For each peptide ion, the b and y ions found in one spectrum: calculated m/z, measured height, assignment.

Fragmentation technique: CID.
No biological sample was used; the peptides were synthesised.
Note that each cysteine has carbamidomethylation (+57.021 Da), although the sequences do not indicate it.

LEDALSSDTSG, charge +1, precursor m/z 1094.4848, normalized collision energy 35
'932.421': 100 b(9)
'1019.453': 84 b(10)
'831.373': 58 b(8)
'553.210': 24 y(6)
'629.314': 21 b(6)
'542.282': 20 b(5)
'666.294': 18 y(7)
'716.346': 15 b(7)
'852.358': 15 y(9)
'737.331': 9 y(8)
'429.198': 5 b(4)
'358.161': 2 b(3)
'466.178': 1 y(5)
'981.401': 1 y(10)

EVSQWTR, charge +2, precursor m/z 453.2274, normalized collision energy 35
'444.209': 100 b(4)
'462.246': 39 y(3)
'276.167': 25 y(2)
'339.172': 20 y(5)++
'677.337': 17 y(5)
'175.119': 7 y(1)
'229.118': 4 b(2)
'590.305': 4 y(4)
'295.656': 3 y(4)++

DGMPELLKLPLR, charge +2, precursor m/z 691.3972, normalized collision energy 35
'539.853': 100 y(9)++
'633.884': 51 y(11)++
'498.340': 20 y(4)
'626.435': 20 y(5)
'1078.698': 20 y(9)
'739.519': 18 y(6)
'385.256': 13 y(3)
'852.603': 9 y(7)
'997.539': 8 b(9)
'605.373': 6 y(10)++
'643.276': 6 b(6)
'756.360': 6 b(7)
'499.273': 5 b(9)++
'981.646': 4 y(8)
'426.805': 3 y(7)++
'1207.676': 3 b(11)
'491.326': 2 y(8)++
'530.192': 2 b(5)
'884.455': 2 b(8)
'304.096': 1 b(3)

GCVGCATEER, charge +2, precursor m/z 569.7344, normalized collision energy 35
'822.341': 100 y(7)
'921.409': 44 y(8)
'605.289': 30 y(5)
'534.180': 26 b(5)
'218.059': 19 b(2)
'765.320': 19 y(6)
'317.128': 16 b(3)
'461.208': 16 y(8)++
'433.204': 11 y(3)
'304.162': 9 y(2)
'374.149': 5 b(4)
'835.307': 5 b(8)
'541.224': 4 y(9)++
'706.265': 4 b(7)
'964.350': 3 b(9)
'175.119': 2 y(1)
'383.163': 1 y(6)++